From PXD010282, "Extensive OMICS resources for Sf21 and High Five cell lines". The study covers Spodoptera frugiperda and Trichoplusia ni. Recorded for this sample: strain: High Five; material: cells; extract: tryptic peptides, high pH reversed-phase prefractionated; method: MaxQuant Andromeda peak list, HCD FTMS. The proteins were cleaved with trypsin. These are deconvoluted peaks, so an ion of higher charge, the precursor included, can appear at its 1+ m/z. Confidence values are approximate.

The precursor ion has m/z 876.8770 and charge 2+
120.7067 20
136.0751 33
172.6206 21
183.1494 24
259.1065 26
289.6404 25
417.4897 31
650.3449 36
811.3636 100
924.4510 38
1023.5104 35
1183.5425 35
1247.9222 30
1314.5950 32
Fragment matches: y7 at 811.3636, y8 at 924.4510, y9 at 1023.5104, y10 at 1183.5425, y11 at 1314.5950, Imm-Y at 136.0751
Putative peptide: YGMSMC[Carbamidomethyl]VLGMAEEFK, strong, 90%
Formula: C75H117N17O23S4
Mass error: +0.2 ppm
Intensity explained: 56%
Bond coverage: 5 of 14
Neutral mass: 1751.739 Da
Residues the ladder does not order: Y1-S4, G9-K15